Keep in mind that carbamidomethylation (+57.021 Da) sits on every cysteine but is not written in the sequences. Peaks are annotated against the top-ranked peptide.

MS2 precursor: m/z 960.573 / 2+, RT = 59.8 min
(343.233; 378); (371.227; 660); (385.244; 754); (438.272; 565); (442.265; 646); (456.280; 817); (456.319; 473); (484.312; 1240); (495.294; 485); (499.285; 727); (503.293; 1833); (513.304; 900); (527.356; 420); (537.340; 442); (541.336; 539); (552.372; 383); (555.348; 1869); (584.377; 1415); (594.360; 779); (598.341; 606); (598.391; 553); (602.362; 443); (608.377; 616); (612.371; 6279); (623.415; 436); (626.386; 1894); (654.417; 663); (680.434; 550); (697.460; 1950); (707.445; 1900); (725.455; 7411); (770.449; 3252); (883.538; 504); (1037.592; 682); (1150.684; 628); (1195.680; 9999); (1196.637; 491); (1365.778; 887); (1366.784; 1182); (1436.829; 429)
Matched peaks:
| m/z | ion |
|---|---|
| 343.23 | a4 |
| 371.23 | b4 |
| 385.24 | int. SALL |
| 456.32 | a5 |
| 484.31 | b5 |
| 503.29 | y4 |
| 527.36 | a6 |
| 537.34 | b6-H2O |
| 555.35 | b6 |
| 584.38 | a7 |
| 594.36 | b7-H2O |
| 598.34 | y11²⁺ |
| 602.36 | y5 |
| 612.37 | b7 |
| 697.46 | a8 |
| 707.45 | b8-H2O |
| 725.46 | b8 |
| 770.45 | y7 |
| 883.54 | y8 |
| 1037.59 | b11 |
| 1150.68 | b12 |
| 1195.68 | y11 |
| 1365.78 | y13 |
| 1366.78 | y13 iso1 |
| 1436.83 | y14 |
Proposed sequence: VSALLAGIPNTIPAVTINR
ID confidence: secure, 99%
Other candidates: none
Calculated monoisotopic mass: 1919.1204 Da
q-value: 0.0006
Taxon: Candidatus Lokiarchaeum
Precursor neutral mass: 1919.131 Da

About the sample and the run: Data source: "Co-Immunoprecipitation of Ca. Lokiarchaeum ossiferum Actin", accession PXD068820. The sample comes from Candidatus Lokiarchaeum ossiferum. Recorded for this sample: material: formaldehyde-crosslinked cell lysate; treatment: IgG beads (control); extract: immunoprecipitation, on-bead digest. The protease here was trypsin. The spectra were recorded on timsTOF HT.